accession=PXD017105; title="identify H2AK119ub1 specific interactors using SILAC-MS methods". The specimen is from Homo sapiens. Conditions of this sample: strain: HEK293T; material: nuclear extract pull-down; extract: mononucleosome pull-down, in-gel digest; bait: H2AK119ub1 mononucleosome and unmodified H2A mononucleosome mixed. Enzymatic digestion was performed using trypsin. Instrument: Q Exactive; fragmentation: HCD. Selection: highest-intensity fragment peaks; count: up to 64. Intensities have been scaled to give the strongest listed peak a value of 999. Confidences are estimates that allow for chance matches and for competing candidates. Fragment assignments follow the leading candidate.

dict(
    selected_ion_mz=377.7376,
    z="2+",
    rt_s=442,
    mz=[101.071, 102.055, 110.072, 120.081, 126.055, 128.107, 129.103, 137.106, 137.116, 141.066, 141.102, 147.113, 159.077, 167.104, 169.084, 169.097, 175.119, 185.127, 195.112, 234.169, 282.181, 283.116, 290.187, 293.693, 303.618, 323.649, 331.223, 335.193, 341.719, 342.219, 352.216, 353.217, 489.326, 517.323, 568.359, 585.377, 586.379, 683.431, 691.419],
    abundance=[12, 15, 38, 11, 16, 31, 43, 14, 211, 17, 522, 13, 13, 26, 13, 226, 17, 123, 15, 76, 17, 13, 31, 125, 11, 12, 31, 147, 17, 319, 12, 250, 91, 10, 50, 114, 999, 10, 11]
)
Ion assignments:
141.10  a2
169.10  b2
175.12  y1
185.13  LA internal
282.18  b3
293.69  y5^2+
342.22  y6^2+
353.22  b4
586.38  y5
683.43  y6
Candidate: APLARAR
Match probability: 0.95
PTMs: none | Calculated mass: 753.4610 Da | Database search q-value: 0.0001 | From protein: Glutamate receptor ionotropic, NMDA 3B (GRIN3B, O60391) | Neutral mass: 753.461 Da